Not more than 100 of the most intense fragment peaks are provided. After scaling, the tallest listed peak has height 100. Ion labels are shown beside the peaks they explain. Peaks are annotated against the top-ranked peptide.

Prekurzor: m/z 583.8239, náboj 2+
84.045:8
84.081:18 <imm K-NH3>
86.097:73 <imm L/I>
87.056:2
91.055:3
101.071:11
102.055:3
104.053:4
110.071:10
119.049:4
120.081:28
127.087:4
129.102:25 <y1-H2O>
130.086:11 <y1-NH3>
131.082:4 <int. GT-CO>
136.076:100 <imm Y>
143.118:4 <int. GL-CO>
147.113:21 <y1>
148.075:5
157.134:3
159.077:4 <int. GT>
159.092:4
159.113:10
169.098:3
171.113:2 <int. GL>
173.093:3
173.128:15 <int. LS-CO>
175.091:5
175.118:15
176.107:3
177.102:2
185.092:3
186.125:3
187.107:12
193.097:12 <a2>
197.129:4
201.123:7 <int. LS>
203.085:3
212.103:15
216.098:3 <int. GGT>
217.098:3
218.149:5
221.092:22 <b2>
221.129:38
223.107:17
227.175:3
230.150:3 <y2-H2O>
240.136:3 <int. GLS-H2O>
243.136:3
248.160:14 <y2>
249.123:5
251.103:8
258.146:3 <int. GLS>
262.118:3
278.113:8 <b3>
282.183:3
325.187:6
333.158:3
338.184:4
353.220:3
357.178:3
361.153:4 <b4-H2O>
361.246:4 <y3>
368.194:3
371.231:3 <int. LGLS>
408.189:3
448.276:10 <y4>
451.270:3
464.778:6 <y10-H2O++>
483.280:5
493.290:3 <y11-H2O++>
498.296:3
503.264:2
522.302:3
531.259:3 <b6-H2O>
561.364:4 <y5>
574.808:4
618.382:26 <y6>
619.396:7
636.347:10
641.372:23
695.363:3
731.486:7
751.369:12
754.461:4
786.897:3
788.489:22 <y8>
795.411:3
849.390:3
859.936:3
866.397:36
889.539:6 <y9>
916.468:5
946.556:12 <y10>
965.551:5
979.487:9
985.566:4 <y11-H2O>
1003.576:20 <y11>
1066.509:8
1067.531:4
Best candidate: YGGTGLGLSITK (confidence 99%)
PTMs: none
Chemical formula: C52H87N13O17
Calculated mass: 1165.6343 Da
Intensity explained: 52%
Bond coverage: 10 of 11
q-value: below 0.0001
Looks chimeric with: VSIDDNALYR [z=2] - y1 175.118, b2 187.107, y2 338.184, y4 522.302, y5 636.347, y6 751.369, y7 866.397, y8 979.487, y9 1066.509

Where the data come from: This one is from Maribacter sp. MAR_2009_72. Recorded for this sample: strain: MAR_2009_72 (DSM 29384); material: cells; medium: HaHa_100V with 0.3 g/L casamino acids; treatment: galactose; dose: 2 g/L; time: harvest at OD600 0.25. Digest: trypsin. Instrument used: Q Exactive HF. Fragmentation used: HCD.